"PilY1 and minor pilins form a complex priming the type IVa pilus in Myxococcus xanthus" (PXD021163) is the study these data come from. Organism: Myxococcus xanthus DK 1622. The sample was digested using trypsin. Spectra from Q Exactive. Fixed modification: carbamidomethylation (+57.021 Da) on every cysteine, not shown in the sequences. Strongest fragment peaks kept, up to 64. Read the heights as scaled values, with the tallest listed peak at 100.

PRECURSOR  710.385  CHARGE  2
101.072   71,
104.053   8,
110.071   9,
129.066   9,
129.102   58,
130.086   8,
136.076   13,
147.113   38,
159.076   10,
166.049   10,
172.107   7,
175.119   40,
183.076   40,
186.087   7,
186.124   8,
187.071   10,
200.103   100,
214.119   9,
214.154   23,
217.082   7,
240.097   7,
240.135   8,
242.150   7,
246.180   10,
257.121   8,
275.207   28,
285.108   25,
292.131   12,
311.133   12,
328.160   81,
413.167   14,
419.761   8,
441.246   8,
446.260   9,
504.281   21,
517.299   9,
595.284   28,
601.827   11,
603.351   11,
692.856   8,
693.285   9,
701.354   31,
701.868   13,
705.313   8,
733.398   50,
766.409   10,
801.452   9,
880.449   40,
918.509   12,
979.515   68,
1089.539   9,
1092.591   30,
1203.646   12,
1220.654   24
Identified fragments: y1 at 147.11, y2 at 275.21, y4 at 504.28, y5 at 603.35, y6 at 766.41, y7 at 880.45, y8 at 979.52, y9 at 1092.59, y10 at 1220.65, b2 at 200.10, b3 at 328.16, b4 at 441.25, y1-H2O at 129.10, y1-NH3 at 130.09, y10-NH3 at 1203.65, y10-H2O^2 at 601.83, b2-NH3 at 183.08, b3-NH3 at 311.13, a2 at 172.11, precursor-NH3^2 at 701.87, VN-CO internal at 186.12, VN internal at 214.12, QI-CO internal at 214.15, QI internal at 242.15, imm(Q) at 101.07, imm(Y) at 136.08
Candidates, best first: {"AQQIVNYVNDKK": 0.99}
Modifications: none; Chemical formula: C62H102N18O20; Protein: Protein translocase subunit SecD (secD, Q1D3B6); Residues: 89-100; Organism: Myxococcus xanthus; Observed mass: 1418.755 Da; Order not shown by the fragments: A1-Q2, N9-D10